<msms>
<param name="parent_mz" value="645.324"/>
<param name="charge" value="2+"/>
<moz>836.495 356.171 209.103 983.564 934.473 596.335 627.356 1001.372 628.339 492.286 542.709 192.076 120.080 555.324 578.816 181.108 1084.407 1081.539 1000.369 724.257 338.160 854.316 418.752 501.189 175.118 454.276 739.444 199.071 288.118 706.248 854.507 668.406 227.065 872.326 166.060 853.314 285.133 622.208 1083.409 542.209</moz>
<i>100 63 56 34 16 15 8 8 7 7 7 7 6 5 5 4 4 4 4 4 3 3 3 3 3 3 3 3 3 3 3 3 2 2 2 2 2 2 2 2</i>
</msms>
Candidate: AHFPAIT[Phospho]PLSR
Match probability: 60%
Other contenders: AHFPAITPLS[Phospho]R, probability 40%
Explained peaks (best match): 120.08: Imm-F | 175.12: y1 | 181.11: a2 | 209.10: b2 | 285.13: internal HF | 338.16: b3-H2O | 356.17: b3 | 418.75: y8-H3PO4²⁺ | 454.28: y4-H2O | 492.29: y9-H3PO4²⁺ | 555.32: y5-H3PO4 | 596.34: precursor-H3PO4²⁺ | 668.41: y6-H3PO4 | 739.44: y7-H3PO4 | 836.50: y8-H3PO4 | 934.47: y8 | 983.56: y9-H3PO4 | 1081.54: y9

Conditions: Species in the dataset: Saccharomyces cerevisiae and Homo sapiens. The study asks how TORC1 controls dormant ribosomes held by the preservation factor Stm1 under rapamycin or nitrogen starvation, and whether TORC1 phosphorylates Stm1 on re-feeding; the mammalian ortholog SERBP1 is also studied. Sample conditions: extract: phosphopeptides (Fe(III)-IMAC enrichment). The mass spectrometer used for acquisition was Orbitrap Fusion Lumos.